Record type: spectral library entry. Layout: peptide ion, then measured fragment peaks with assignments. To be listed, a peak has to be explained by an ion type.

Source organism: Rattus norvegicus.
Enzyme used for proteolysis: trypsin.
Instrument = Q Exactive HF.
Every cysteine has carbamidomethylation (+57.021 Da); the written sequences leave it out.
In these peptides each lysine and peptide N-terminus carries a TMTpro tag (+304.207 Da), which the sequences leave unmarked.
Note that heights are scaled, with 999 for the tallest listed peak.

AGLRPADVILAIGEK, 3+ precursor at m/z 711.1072
284.124   64 "internal PAD"
305.214   66 "whole tag"
376.251   35 "b1"
451.320   174 "y1"
580.362   86 "y2"
637.384   506 "y3"
685.431   121 "b4-NH3"
702.458   84 "b4"
750.467   210 "y4"
821.504   197 "y5"
934.588   107 "y6"
968.548   112 "b7-NH3"
985.574   476 "b7"
1047.672   37 "y7"
1067.616   93 "b8-NH3"
1084.643   231 "b8"
1146.741   97 "y8"
1169.732   175 "a9"
1197.727   459 "b9"
1282.816   176 "a10"
1310.811   644 "b10"
1353.853   159 "a11"
1381.848   925 "b11"
1466.938   190 "a12"
1494.933   274 "b12"
1551.953   146 "b13"
1653.001   63 "a14"
1680.995   157 "b14"
2131.308   999 "precursor"
Match probability: 99%

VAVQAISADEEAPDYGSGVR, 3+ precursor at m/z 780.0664
159.076   33 "internal SA"
175.119   73 "y1"
183.113   19 "internal IS-H2O"
187.071   20 "internal AD"
200.103   15 "internal QA"
201.123   25 "internal IS"
213.087   47 "internal PD"
217.082   20 "internal DE-CO"
228.134   25 "internal VQ"
241.082   19 "internal EE-H2O"
245.077   74 "internal DE"
254.149   53 "internal AIS-H2O"
259.092   31 "internal EE"
272.159   22 "internal AIS"
274.103   59 "internal SAD"
299.171   15 "internal AVQ"
305.214   15 "whole tag"
316.114   17 "internal ADE"
331.209   24 "y3"
374.119   42 "internal DEE"
376.287   23 "a1"
387.188   17 "internal ISAD"
403.146   24 "internal SADE"
404.283   109 "b1"
418.241   18 "y4"
445.156   19 "internal ADEE"
475.262   71 "y5"
475.320   338 "b2"
546.393   23 "a3"
574.388   561 "b3"
638.325   434 "y6"
674.452   30 "a4"
702.446   760 "b4"
736.326   18 "y7-NH3"
745.489   34 "a5"
753.352   73 "y7"
756.456   21 "b5-NH3"
773.483   999 "b5"
833.378   44 "y8-NH3"
850.404   857 "y8"
858.573   28 "a6"
886.567   268 "b6"
904.416   16 "y9-NH3"
921.441   366 "y9"
955.588   92 "b7-H2O"
973.599   130 "b7"
1026.626   44 "b8-H2O"
1032.473   40 "y10-H2O"
1050.484   214 "y10"
1159.664   29 "b9"
1161.516   53 "y11-H2O"
1179.527   150 "y11"
1294.554   206 "y12"
1365.591   100 "y13"
1417.748   14 "b11"
1434.611   32 "y14-H2O"
1452.623   213 "y14"
1565.705   17 "y15"
Match probability: 99%

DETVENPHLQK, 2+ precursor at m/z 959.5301
207.124   35 "internal PH-CO"
235.119   50 "internal PH"
305.214   107 "whole tag"
420.241   209 "b1"
451.319   307 "y1"
549.283   138 "b2"
561.368   40 "y2-H2O"
562.351   91 "y2-NH3"
579.378   402 "y2"
650.331   248 "b3"
670.344   38 "b9²⁺"
692.462   450 "y3"
721.405   88 "a4"
731.390   42 "b4-H2O"
749.400   258 "b4"
829.521   265 "y4"
850.447   67 "a5"
878.441   445 "b5"
926.573   999 "y5"
950.524   107 "precursor-H2O²⁺"
964.490   118 "a6"
974.473   35 "b6-H2O"
975.460   35 "b6-NH3"
992.484   874 "b6"
1040.616   188 "y6"
1089.539   89 "b7"
1151.645   45 "y7-H2O"
1169.659   185 "y7"
1198.601   191 "a8"
1209.564   53 "b8-NH3"
1226.596   490 "b8"
1268.730   71 "y8"
1321.662   37 "b9-H2O"
1339.682   248 "b9"
1369.775   81 "y9"
1467.739   208 "b10"
1498.819   114 "y10"
Match probability: 99%

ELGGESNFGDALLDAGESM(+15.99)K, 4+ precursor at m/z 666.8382
120.081   675 "F immonium"
187.071   204 "internal GE"
202.082   77 "internal SN"
229.118   56 "internal LD"
244.093   246 "internal GGE"
300.155   70 "internal DAL"
305.214   127 "whole tag"
320.124   90 "internal FGD"
357.177   132 "internal LGGE"
434.257   313 "b1"
451.320   999 "y1"
534.357   201 "y2-CH4SO"
547.340   301 "b2"
598.355   246 "y2"
604.362   479 "b3"
621.389   343 "y3-CH4SO"
661.384   513 "b4"
685.387   476 "y3"
762.432   105 "a5"
772.409   56 "b5-H2O"
790.426   921 "b5"
807.454   190 "y5-CH4SO"
814.431   77 "y4"
853.441   91 "y5-H2O"
859.447   178 "b6-H2O"
871.451   254 "y5"
877.458   238 "b6"
942.489   145 "y6"
963.505   56 "a7"
973.489   112 "b7-H2O"
991.503   643 "b7"
1057.516   198 "y7"
1106.602   69 "y8-CH4SO"
1138.569   280 "b8"
1170.600   69 "y8"
1293.593   133 "b10-NH3"
1364.630   153 "b11-NH3"
1381.654   75 "b11"
1477.713   55 "b12-NH3"
Match probability: 99%